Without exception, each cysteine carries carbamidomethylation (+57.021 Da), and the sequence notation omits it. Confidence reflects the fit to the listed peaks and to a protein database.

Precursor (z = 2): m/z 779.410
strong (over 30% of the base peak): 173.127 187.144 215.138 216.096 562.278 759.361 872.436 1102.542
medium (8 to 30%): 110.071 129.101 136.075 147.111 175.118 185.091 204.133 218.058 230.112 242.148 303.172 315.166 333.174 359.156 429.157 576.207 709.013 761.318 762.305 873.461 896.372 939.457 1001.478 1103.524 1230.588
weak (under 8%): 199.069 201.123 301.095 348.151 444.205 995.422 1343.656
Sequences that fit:
  TLLQTELPTEEAGR, probability 99%
Formula: C66H112N18O25 | Calculated mass: 1556.8046 Da | Matched intensity: 52% | Bond coverage: 8 of 13 | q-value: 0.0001 | Organism: Toxoplasma gondii | Order not shown by the fragments: T1-L2, P8-E11, A12-G13
Fragment ions: y1 at 175.118, a2 at 187.144, b2 at 215.138, QT internal at 230.112, LQ internal at 242.148, y3 at 303.172, QTE internal at 359.156, y7 at 759.361, y8 at 872.436, y9 at 1001.478, y10 at 1102.542, y11 at 1230.588, y12 at 1343.656

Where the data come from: Species sampled: Toxoplasma gondii GT1. Toxoplasma gondii tachyzoites with the rhoptry kinase RON13 knocked down were compared with parental parasites. RON4 was immunoprecipitated and analysed by mass spectrometry to study the RON complex. The study aims to show how RON13 affects phosphorylation and invasion. Proteolysis was carried out with trypsin. Acquisition was done on Q Exactive Plus.